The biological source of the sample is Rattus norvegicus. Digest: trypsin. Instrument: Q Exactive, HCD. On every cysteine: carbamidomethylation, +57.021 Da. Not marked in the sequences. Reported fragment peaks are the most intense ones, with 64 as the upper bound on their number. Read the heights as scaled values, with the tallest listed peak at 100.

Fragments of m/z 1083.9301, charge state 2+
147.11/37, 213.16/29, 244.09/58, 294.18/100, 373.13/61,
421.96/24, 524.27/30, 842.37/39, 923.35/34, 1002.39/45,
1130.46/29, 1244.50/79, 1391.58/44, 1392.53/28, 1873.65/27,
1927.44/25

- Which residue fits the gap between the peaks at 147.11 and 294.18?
  Observed 147.07, residue mass 147.07, matched to phenylalanine (F).

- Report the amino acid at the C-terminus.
  Residue: lysine (K).

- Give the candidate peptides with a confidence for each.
  DQECDKFNQCGTCTEFK
Certainty: 99%

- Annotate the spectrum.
  147.11 y1
244.09 b2
294.18 y2
373.13 b3
524.27 y4
842.37 y7
923.35 b7
1002.39 y8
1130.46 y9
1244.50 y10
1391.58 y11
1873.65 b15

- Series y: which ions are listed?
  y1, y2, y4, y7, y8, y9, y10 and y11.

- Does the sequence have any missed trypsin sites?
  1, on the C-terminal side of K6.

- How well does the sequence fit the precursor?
  Expected m/z 1083.9299; deviation +0.2 ppm.